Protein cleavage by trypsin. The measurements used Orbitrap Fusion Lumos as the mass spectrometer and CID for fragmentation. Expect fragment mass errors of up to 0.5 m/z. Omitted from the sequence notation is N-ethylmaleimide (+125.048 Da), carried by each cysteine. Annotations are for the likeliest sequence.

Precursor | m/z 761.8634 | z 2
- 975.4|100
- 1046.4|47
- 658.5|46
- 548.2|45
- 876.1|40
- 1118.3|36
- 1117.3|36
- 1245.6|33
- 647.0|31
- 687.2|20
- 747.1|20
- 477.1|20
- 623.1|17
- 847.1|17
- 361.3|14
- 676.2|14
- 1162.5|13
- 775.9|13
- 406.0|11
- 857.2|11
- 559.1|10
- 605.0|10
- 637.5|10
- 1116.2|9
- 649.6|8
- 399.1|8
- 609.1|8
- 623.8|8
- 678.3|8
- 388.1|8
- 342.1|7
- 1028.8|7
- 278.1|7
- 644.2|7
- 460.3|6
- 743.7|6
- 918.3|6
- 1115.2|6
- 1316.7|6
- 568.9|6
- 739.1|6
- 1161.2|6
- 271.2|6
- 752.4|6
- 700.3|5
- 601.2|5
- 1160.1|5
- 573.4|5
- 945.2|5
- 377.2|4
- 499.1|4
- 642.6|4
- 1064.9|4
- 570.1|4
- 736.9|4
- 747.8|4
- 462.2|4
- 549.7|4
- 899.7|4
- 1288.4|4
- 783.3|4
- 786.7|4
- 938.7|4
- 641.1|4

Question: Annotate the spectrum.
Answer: 406.0 y4, 477.1 y5 +A, 548.2 y6 +A, 647.0 y7 +V, 775.9 y8 +E, 847.1 y9 +A, 918.3 y10 +A, 605.0 b5, 676.2 b6 +A, 747.1 b7 +A, 876.1 b8 +E, 975.4 b9 +V, 1046.4 b10 +A, 1117.3 b11 +A, 559.1 b11(2+), 1245.6 b12 +Q, 623.1 b12(2+), 687.2 b14(2+) +AG, 388.1 y4-18

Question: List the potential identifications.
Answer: KVDDFAAEVAAQAGM (confidence 99%)

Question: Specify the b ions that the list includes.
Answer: b5, b6, b7, b8, b9, b10, b11, b12 and b14.

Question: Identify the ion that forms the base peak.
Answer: The peak at m/z 975.4 is assigned to b9, which represents the first 9 residues (KVDDFAAEV), charge 1+.

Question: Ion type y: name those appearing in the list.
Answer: y4, y5, y6, y7, y8, y9 and y10.